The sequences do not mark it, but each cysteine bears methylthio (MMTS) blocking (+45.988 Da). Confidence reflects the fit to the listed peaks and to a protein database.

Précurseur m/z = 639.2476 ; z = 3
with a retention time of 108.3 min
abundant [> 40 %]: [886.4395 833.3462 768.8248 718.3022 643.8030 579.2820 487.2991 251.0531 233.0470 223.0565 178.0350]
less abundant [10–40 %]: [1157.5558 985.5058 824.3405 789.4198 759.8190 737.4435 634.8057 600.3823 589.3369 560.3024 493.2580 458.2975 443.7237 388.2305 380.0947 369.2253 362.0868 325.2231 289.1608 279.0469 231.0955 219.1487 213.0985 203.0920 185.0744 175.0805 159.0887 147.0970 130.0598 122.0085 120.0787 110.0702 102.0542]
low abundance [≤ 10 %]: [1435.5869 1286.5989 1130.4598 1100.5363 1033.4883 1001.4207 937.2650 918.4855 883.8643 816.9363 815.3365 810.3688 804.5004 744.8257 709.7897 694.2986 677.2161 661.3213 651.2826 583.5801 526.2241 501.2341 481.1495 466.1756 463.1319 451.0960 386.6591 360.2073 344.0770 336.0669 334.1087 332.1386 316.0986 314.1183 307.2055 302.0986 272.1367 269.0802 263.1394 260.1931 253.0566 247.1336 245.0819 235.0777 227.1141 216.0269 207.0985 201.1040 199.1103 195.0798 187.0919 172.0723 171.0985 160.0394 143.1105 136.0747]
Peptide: CTETCEGDVCHIVVNR (high)
PTMs: only the fixed ones | Formula: C73H122N22O26S6 | Calculated monoisotopic mass: 1914.7225 Da | Bonds covered: 14 of 15 | Protein: Activin_recp domain-containing protein (HPBE_LOCUS6033, A0A3P7X186) | Protein's organism: Heligmosomoides polygyrus | Residues the ladder does not order: N15-R16
Matched peaks:
  768.82 y13^2
  718.30 y12^2
  223.06 a2
  579.28 y10^2
  251.05 b2
  487.30 y4
  643.80 y11^2
  833.35 y14^2
  886.44 y7
  600.38 y5
  362.09 b3-H2O
  824.34 y14-H2O^2
  388.23 y3
  737.44 y6
  122.01 a1
  231.10 int. TE
  1157.56 y10
  102.05 imm(E)
  369.23 y6^2
  493.26 y8^2
  289.16 y2
  443.72 y7^2
  110.07 imm(H)
  380.09 b3
  985.51 y8
  759.82 y13-H2O^2
  279.05 int. CE
  451.10 int. CEGD
  1286.60 y11
  463.13 b4-H2O
  1100.54 y9
  883.86 y15^2
  709.79 y12-NH3^2
  302.10 int. EGD
  1435.59 y12
  272.14 y2-NH3
  336.07 int. CEG

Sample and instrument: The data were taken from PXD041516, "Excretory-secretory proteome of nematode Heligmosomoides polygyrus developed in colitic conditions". Sample source (organism): Heligmosomoides polygyrus bakeri. Recorded for this sample: material: excretory-secretory products; time: L4 stage (6 days post infection). For digestion, trypsin was used. Source instrument: LTQ Orbitrap Elite.